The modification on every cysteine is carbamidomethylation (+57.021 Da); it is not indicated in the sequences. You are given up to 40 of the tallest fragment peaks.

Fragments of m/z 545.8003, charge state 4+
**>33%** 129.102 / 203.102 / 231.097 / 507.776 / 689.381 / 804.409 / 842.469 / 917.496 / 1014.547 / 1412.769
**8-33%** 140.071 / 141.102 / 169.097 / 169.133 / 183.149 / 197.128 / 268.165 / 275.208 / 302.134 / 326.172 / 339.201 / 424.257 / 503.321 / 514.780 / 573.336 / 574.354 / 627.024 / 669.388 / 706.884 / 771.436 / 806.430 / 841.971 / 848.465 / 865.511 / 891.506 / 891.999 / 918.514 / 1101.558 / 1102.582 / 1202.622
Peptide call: TEAPVAAKPLTSPLDDAEVKK
Assignment confidence: near certain, 99%
Chemical formula: C96H162N24O33; Calculated mass: 2179.1736 Da; Error: -0.7 ppm; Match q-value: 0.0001; Protein match: Vesicle-associated membrane protein-associated protein B (Vapb, Q9Z269); Position in protein: 148-168; Observed mass: 2179.172 Da; Order not shown by the fragments: T1-E2, A6-K8, P9-L10, T11-S12, E18-V19
Fragment annotation:
  275.208 y2
  503.321 y4
  574.354 y5
  689.381 y6
  804.409 y7
  917.496 y8
  1014.547 y9
  507.776 y9²⁺
  1202.622 y11
  1412.769 y13
  706.884 y13²⁺
  841.971 y16²⁺
  891.506 y17²⁺
  627.024 y18³⁺
  231.097 b2
  302.134 b3
  129.102 y1-H2O
  203.102 a2
  141.102 int AP-CO
  169.097 int AP
  169.133 int PV-CO
  197.128 int PV
  268.165 int APV
  326.172 int PLD
  339.201 int APVA
  842.469 y16²⁺ isotope

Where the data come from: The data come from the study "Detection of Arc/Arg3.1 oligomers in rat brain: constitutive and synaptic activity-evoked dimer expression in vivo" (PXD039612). Source species: Rattus norvegicus. Protein cleavage by trypsin. Measured on Orbitrap Exploris 480 (HCD).